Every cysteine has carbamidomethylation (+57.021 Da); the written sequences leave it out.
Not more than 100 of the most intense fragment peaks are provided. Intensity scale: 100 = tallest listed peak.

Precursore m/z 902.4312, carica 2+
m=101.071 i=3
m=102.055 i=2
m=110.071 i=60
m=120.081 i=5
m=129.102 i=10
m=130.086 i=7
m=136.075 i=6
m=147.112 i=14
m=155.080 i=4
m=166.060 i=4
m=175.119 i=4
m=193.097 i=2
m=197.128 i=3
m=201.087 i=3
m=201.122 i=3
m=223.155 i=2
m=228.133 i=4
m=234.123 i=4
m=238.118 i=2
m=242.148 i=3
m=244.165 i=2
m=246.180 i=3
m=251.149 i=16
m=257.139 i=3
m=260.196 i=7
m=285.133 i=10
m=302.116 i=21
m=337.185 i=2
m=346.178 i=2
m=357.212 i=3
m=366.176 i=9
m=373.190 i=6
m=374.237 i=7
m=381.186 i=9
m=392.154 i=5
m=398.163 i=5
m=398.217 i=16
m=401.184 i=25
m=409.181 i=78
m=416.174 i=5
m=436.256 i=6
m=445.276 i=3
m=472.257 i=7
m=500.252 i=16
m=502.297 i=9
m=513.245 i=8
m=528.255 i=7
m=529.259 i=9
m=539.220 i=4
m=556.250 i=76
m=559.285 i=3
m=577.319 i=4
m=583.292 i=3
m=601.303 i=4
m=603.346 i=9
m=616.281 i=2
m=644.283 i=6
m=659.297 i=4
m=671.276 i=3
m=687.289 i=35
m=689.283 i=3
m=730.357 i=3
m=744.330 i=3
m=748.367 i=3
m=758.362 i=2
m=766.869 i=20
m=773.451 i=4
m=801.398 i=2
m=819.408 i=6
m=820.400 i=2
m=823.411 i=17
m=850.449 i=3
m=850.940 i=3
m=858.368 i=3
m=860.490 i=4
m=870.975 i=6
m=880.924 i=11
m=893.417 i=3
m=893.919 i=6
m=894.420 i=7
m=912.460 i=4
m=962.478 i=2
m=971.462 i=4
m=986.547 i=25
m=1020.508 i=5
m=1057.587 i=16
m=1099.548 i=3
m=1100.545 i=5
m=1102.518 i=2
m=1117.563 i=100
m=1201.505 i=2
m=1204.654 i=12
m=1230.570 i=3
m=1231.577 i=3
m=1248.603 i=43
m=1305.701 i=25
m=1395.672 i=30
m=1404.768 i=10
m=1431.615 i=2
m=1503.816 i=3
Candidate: (carb)-DIHFMPCSGLTGANIK
Certainty: 50%
Competing matches: (carb)-DIHFMPCSGLTGANLK, probability 50%
Observed mass: 1802.848 Da
Assignments (first sequence):
110.071 imm. H
120.081 imm. F
129.102 y1-H2O+
130.086 y1-NH3+
147.112 y1+
223.155 internal IH-CO
228.133 internal NI
251.149 internal IH
257.139 internal HF-CO
260.196 y2+
285.133 internal HF
357.212 y3-NH3+
374.237 y3+
381.186 a3+
398.217 internal IHF
409.181 b3+
416.174 internal HFM
445.276 y4+
502.297 y5+
528.255 a4+
529.259 internal IHFM
556.250 b4+
559.285 y11++
603.346 y6+
659.297 a5+
687.289 b5+
758.362 y14-NH3++
766.869 y14++
773.451 y8+
823.411 y15++
893.417 precursor-H2O++
893.919 precursor-NH3++
894.420 precursor-NH3++ isotope
1020.508 y10+
1099.548 y11-H2O+
1100.545 y11-NH3+
1117.563 y11+
1201.505 b10+
1231.577 y12-NH3+
1248.603 y12+
1395.672 y13+

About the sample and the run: The specimen is from Homo sapiens. Conditions of this sample: material: primary fallopian tube epithelial cells. The sample was digested using trypsin. MS/MS fragmentation: HCD.